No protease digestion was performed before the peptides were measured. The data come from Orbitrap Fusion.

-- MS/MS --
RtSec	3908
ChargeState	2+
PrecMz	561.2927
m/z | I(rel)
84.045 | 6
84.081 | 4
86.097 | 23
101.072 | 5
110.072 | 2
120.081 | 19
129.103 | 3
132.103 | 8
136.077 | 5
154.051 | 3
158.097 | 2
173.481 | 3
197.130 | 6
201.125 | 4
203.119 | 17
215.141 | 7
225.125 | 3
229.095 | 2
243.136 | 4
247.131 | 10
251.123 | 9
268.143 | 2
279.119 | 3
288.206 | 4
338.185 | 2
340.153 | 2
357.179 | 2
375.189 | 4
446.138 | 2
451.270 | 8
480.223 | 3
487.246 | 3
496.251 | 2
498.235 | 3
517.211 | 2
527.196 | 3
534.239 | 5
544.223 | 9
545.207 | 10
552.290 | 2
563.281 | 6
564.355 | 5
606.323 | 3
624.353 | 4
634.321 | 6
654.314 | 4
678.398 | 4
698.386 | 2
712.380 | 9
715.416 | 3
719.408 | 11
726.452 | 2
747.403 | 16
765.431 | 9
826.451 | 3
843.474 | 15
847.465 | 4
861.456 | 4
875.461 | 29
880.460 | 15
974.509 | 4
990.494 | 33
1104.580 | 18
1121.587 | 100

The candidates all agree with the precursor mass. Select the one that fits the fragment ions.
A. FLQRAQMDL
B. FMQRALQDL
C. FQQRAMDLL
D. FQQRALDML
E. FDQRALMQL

Result: B, FMQRALQDL. Matches (b and y ions) = 5 for A, 12 for B, 3 for C, 3 for D and 3 for E.

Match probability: 99%
What each peak is: 84.045 Imm-Q-NH3; 86.097 Imm-L/I; 101.072 Imm-Q; 120.081 Imm-F; 132.103 y1; 247.131 y2; 251.123 a2; 279.119 b2; 357.179 y3-H2O; 375.189 y3; 487.246 int MQRA; 552.290 parent-H2O^2; 563.281 b4; 606.323 a5; 634.321 b5; 698.386 y6-NH3; 715.416 y6; 719.408 a6; 747.403 b6; 826.451 y7-NH3; 843.474 y7; 847.465 a7; 875.461 b7; 974.509 y8; 990.494 b8; 1121.587 parent